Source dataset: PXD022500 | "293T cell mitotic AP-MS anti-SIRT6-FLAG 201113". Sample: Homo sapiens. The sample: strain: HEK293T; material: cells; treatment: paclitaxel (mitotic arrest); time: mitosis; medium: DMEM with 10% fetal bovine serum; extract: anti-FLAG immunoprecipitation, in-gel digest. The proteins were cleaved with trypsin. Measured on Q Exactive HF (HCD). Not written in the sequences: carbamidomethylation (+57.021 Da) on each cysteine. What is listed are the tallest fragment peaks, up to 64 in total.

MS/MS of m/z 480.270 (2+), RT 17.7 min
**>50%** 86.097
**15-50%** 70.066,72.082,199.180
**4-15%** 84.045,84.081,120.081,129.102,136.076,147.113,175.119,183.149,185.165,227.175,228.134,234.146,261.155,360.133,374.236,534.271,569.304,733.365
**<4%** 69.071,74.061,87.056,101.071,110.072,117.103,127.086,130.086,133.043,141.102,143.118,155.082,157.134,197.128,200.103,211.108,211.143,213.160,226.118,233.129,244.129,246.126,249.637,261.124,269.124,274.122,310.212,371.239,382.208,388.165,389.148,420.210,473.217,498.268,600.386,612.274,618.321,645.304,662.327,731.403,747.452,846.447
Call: IIAQCLNK
Probability correct: 0.99
Runners-up: nothing close
PTMs: only the fixed ones
Chemical formula: C41H74N12O12S
Theoretical neutral mass: 958.5270 Da
Share of listed intensity explained: 63%
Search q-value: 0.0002
Protein match: NADH dehydrogenase [ubiquinone] iron-sulfur protein 2, mitochondrial (NDUFS2, O75306)
Location: 343-350
Taxon: Homo sapiens
Order not fixed by the main ion series: none
Peak annotations: imm Q-NH3 84.045 | imm K-NH3 84.081 | imm L/I 86.097 | imm N 87.056 | imm Q 101.071 | y1-H2O+ 129.102 | y1-NH3+ 130.086 | imm C(cam) 133.043 | y1+ 147.113 | a2+ 199.180 | int(AQ) 200.103 | b2+ 227.175 | int(LN) 228.134 | y2-NH3+ 244.129 | int(CL-CO) 246.126 | y2+ 261.155 | int(CL) 274.122 | int(AQC) 360.133 | y3+ 374.236 | int(CLN) 388.165 | int(IAQC) 473.217 | y4+ 534.271 | y5-NH3+ 645.304 | y5+ 662.327 | y6+ 733.365 | y7+ 846.447